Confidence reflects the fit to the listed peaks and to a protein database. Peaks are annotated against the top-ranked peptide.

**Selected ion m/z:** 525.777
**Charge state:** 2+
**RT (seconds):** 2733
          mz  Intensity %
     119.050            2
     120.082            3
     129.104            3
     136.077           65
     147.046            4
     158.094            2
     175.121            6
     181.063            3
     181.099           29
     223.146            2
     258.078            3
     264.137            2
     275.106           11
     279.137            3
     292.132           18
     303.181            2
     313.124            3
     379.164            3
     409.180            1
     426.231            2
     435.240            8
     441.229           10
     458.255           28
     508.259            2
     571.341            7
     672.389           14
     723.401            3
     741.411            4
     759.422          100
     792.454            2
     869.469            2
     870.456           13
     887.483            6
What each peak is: y1 +R at 175.121 | y3 +PW at 458.255 | y4 +L at 571.341 | y5 +T at 672.389 | y6 +S at 759.422 | y7 +Q at 887.483 | b2 +YQ at 292.132 | b3 +S at 379.164 | y1-NH3 at 158.094 | y3-NH3 at 441.229 | y6-H2O at 741.411 | y7-H2O at 869.469 | y7-NH3 at 870.456 | y7-H2O^2 at 435.240 | b2-NH3 at 275.106 | a2 at 264.137 | Imm-Y at 136.077
Matches:
1) YQSTLPWR 99%
Elemental formula: C49H71N13O13; Theoretical neutral mass: 1049.5294 Da; Explained intensity: 81%; Bonds covered: 6 of 7; Source protein: Sushi domain-containing protein 5 (SUSD5, O60279); Organism: Homo sapiens; Residues the ladder does not order: P6-W7

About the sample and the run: Sample: Homo sapiens. Digestion protease: trypsin. Fragmentation method: HCD.